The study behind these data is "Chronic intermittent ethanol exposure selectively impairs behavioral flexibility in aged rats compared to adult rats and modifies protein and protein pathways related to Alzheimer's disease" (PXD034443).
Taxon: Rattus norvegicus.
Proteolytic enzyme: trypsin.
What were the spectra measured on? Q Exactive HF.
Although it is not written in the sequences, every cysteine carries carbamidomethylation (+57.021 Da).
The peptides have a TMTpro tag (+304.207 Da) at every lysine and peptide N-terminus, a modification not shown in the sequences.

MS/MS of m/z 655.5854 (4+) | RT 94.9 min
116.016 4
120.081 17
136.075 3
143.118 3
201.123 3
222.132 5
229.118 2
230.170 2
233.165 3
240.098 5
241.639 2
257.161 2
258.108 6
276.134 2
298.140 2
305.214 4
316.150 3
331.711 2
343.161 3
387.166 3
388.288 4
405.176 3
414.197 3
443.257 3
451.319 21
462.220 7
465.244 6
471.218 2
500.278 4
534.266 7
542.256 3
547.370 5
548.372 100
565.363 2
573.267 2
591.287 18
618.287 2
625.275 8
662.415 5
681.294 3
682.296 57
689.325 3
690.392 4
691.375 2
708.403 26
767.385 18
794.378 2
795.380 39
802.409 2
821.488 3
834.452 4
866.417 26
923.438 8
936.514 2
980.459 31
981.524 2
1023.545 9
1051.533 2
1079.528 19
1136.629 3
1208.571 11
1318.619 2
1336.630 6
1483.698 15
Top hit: CCGIAGGVEQFISDICPK, probability 99%
Elemental formula: C100[13C]14H185N25[15N]4O34S3 | Theoretical neutral mass: 2618.3152 Da | Share of listed intensity explained: 82% | Peptide ends: one end was not made by the enzyme
Peak identities: 451.32 y1; 548.37 y2; 708.40 y3; 821.49 y4; 936.51 y5; 1023.55 y6; 1136.63 y7; 465.24 b1; 625.28 b2; 682.30 b3; 795.38 b4; 866.42 b5; 923.44 b6; 980.46 b7; 1079.53 b8; 1208.57 b9; 1336.63 b10; 1483.70 b11; 690.39 y3-H2O; 691.38 y3-NH3; 1318.62 b10-H2O; 767.39 a4; 1051.53 a8; 201.12 int. IS; 229.12 int. VE; 240.10 int. EQ-H2O; 258.11 int. EQ; 276.13 int. QF; 298.14 int. ISD-H2O; 316.15 int. ISD; 343.16 int. GGVE; 387.17 int. EQF-H2O; 405.18 int. EQF; 414.20 int. GVEQ; 120.08 imm(F); 305.21 whole tag